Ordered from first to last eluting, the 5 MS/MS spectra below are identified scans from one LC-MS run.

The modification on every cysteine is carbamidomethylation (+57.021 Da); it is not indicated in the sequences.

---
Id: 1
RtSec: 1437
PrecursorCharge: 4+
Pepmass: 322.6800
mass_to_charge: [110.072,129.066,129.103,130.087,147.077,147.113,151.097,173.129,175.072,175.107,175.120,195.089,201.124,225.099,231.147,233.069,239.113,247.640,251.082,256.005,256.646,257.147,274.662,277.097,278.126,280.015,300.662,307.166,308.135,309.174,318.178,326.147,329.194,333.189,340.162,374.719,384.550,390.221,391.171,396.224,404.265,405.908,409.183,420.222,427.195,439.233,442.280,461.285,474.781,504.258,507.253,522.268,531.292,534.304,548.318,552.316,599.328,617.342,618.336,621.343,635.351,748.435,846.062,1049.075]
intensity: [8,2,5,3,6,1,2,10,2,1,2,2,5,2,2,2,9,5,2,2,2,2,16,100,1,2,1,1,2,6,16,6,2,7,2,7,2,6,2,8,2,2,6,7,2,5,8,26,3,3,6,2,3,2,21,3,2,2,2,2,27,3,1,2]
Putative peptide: TTHSLLSSGTRK (prob. 0.90)
Matched intensity: 54%
Species: Homo sapiens
What each peak is: 110.072 [immonium H] | 129.103 [y1-H2O] | 130.087 [y1-NH3] | 147.077 [int SS-CO] | 147.113 [y1] | 173.129 [int SL-CO] | 175.072 [int SS] | 175.107 [a2] | 201.124 [int SL] | 225.099 [int HS] | 231.147 [y4(2+)] | 239.113 [int TH] | 274.662 [y5(2+)] | 308.135 [int THS-H2O] | 309.174 [y6-H2O(2+)] | 318.178 [y6(2+)] | 326.147 [int THS] | 340.162 [b3] | 374.719 [y7(2+)] | 396.224 [y11(3+)] | 404.265 [y3] | 409.183 [b4-H2O] | 427.195 [b4] | 439.233 [int THSL] | 461.285 [y4] | 474.781 [y9(2+)] | 522.268 [b5-H2O] | 531.292 [y5-NH3] | 534.304 [y10-H2O(2+)] | 548.318 [y5] | 617.342 [y6-H2O] | 635.351 [y6] | 748.435 [y7]

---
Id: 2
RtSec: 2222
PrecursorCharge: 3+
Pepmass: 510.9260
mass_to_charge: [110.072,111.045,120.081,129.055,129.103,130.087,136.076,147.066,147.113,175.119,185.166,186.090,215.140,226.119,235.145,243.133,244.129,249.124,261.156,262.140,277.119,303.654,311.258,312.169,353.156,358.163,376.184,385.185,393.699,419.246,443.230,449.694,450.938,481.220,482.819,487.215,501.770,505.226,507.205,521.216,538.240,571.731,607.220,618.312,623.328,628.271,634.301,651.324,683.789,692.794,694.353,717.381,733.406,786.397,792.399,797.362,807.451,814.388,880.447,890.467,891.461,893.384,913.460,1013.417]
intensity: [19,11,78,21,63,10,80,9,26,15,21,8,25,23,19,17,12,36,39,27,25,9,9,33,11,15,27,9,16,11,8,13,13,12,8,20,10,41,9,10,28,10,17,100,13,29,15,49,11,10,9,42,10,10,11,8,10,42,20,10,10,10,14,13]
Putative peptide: TNHQGIYVLQ[Deamidated]DNK (prob. 0.98)
Matched intensity: 56%
Species: Homo sapiens
What each peak is: 110.072 [immonium H] | 129.103 [y1-H2O] | 130.087 [y1-NH3] | 136.076 [immonium Y] | 147.113 [y1] | 215.140 [int LQ[Deamidated]-CO] | 243.133 [int LQ[Deamidated]] | 244.129 [y2-NH3] | 261.156 [y2] | 353.156 [b3] | 358.163 [int LQ[Deamidated]D] | 376.184 [y3] | 481.220 [b4] | 487.215 [y4-H2O] | 505.226 [y4] | 521.216 [b5-NH3] | 538.240 [b5] | 618.312 [y5] | 623.328 [a6] | 634.301 [b6-NH3] | 651.324 [b6] | 717.381 [y6] | 786.397 [a7] | 797.362 [b7-NH3] | 814.388 [b7] | 880.447 [y7] | 913.460 [b8]

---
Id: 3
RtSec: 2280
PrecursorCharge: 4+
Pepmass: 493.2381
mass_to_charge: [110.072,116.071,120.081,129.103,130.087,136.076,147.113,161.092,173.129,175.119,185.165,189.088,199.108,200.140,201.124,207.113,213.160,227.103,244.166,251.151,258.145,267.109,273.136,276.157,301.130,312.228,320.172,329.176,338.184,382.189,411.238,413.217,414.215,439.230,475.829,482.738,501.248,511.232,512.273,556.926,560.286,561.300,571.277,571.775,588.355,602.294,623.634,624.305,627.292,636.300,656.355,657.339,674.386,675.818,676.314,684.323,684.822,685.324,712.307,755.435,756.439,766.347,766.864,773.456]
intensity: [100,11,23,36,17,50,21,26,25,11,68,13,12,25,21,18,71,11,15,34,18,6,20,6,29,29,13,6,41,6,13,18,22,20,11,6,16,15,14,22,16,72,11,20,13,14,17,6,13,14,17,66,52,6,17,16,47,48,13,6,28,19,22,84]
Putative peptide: TSLHYPESFNHPFHQ[Deamidated]K (prob. 0.99)
Matched intensity: 53%
Species: Homo sapiens
What each peak is: 110.072 [immonium H] | 120.081 [immonium F] | 129.103 [y1-H2O] | 130.087 [y1-NH3] | 136.076 [immonium Y] | 147.113 [y1] | 161.092 [a2] | 189.088 [b2] | 207.113 [y3(2+)] | 258.145 [y2-H2O] | 276.157 [y2] | 320.172 [int SLH-H2O] | 329.176 [y5(2+)] | 338.184 [int SLH] | 382.189 [int HPF] | 411.238 [a4] | 413.217 [y3] | 414.215 [int LHY] | 439.230 [b4] | 501.248 [int SLHY] | 511.232 [y12(3+)] | 556.926 [y13(3+)] | 560.286 [y4] | 571.775 [y9(2+)] | 602.294 [b5] | 623.634 [y15(3+)] | 627.292 [y10-H2O(2+)] | 636.300 [y10(2+)] | 657.339 [y5] | 675.818 [y11-H2O(2+)] | 676.314 [y11-NH3(2+)] | 684.822 [y11(2+)] | 685.324 [y11(2+) iso1] | 712.307 [int PESFNH] | 766.347 [y12(2+)]

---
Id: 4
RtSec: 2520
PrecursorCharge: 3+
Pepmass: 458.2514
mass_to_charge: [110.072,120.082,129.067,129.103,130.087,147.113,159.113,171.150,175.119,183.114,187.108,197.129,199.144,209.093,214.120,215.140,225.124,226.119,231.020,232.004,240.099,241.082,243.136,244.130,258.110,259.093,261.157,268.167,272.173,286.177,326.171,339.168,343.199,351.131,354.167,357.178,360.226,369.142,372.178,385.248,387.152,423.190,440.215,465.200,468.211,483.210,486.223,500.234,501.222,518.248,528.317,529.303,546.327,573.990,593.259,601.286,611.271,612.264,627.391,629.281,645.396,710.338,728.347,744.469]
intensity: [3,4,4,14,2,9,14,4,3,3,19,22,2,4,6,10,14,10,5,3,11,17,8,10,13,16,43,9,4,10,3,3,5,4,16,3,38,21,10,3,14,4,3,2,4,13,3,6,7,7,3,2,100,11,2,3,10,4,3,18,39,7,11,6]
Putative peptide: ELEEQVVSVVNK (prob. 0.99)
Matched intensity: 84%
Species: Homo sapiens
What each peak is: 129.103 [y1-H2O] | 130.087 [y1-NH3] | 147.113 [y1] | 159.113 [int VS-CO] | 171.150 [int VV-CO] | 187.108 [int VS] | 199.144 [int VV] | 214.120 [int VN] | 215.140 [a2] | 225.124 [b2-H2O] | 240.099 [int EQ-H2O] | 241.082 [int EE-H2O] | 243.136 [b2] | 244.130 [y2-NH3] | 258.110 [int EQ] | 259.093 [int EE] | 261.157 [y2] | 268.167 [int VVS-H2O] | 286.177 [int VVS] | 339.168 [int EQV-H2O] | 343.199 [y3-NH3] | 354.167 [b3-H2O] | 357.178 [int EQV] | 360.226 [y3] | 369.142 [int EEQ-H2O] | 372.178 [b3] | 385.248 [int VVSV] | 387.152 [int EEQ] | 483.210 [b4-H2O] | 486.223 [int EEQV] | 500.234 [int LEEQ] | 501.222 [b4] | 528.317 [y5-H2O] | 529.303 [y5-NH3] | 546.327 [y5] | 601.286 [a5] | 611.271 [b5-H2O] | 627.391 [y6-H2O] | 629.281 [b5] | 645.396 [y6] | 710.338 [b6-H2O] | 728.347 [b6] | 744.469 [y7]

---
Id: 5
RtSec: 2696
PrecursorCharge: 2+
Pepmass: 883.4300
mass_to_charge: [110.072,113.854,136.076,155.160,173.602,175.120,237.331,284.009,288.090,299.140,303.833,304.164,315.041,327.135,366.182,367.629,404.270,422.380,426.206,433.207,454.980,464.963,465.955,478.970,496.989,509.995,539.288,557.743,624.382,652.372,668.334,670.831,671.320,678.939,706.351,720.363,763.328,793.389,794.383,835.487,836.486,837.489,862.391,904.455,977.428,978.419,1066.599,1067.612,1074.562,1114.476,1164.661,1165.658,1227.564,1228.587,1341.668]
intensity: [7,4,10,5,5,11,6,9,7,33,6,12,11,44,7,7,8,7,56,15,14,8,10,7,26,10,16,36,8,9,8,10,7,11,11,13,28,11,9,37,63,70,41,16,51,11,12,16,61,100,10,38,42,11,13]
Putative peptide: YYVLLHDVSAGDEQ[Deamidated]R (prob. 0.99)
Matched intensity: 52%
Species: Homo sapiens
What each peak is: 110.072 [immonium H] | 136.076 [immonium Y] | 175.120 [y1] | 299.140 [a2] | 304.164 [y2] | 327.135 [b2] | 366.182 [int LHD] | 426.206 [b3] | 433.207 [y3] | 539.288 [b4] | 557.743 [y10(2+)] | 624.382 [a5] | 652.372 [b5] | 670.831 [y12(2+)] | 720.363 [y13(2+)] | 763.328 [y7] | 793.389 [y14-NH3(2+)] | 862.391 [y8] | 904.455 [b7] | 977.428 [y9] | 1114.476 [y10] | 1227.564 [y11]

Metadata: The sample originates from Homo sapiens. Proteolysis was carried out with trypsin. Fragmentation technique: HCD.